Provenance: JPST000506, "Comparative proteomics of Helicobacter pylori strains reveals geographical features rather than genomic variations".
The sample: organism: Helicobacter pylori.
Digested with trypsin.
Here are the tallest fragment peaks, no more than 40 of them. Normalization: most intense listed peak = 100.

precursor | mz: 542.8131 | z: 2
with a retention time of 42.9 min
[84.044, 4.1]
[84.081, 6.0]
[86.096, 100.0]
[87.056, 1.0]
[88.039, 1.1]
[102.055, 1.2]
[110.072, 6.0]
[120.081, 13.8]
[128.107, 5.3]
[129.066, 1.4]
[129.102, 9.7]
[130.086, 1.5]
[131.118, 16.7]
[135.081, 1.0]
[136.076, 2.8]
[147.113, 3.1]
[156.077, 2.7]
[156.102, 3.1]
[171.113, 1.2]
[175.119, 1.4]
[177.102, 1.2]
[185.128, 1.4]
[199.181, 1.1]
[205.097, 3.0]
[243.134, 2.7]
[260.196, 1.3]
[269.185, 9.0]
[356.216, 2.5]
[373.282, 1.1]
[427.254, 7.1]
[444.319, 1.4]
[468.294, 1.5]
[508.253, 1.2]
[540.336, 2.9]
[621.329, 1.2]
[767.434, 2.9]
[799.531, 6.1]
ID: FGLALDHALK
Reliability: fairly confident
Next best: none
Modified residues: none; Formula: C51H81N13O13; Explained intensity: 67%; Species: Helicobacter pylori; Neutral mass: 1083.612 Da
Peaks accounted for:
147.113: y1 +K
260.196: y2 +L
468.294: y4 +HA
767.434: y7 +ALD
205.097: b2 +FG
129.102: y1-H2O
130.086: y1-NH3
177.102: a2
171.113: GL internal
185.128: LA internal
84.081: imm. K-NH3
86.096: imm. L/I
88.039: imm. D
110.072: imm. H
120.081: imm. F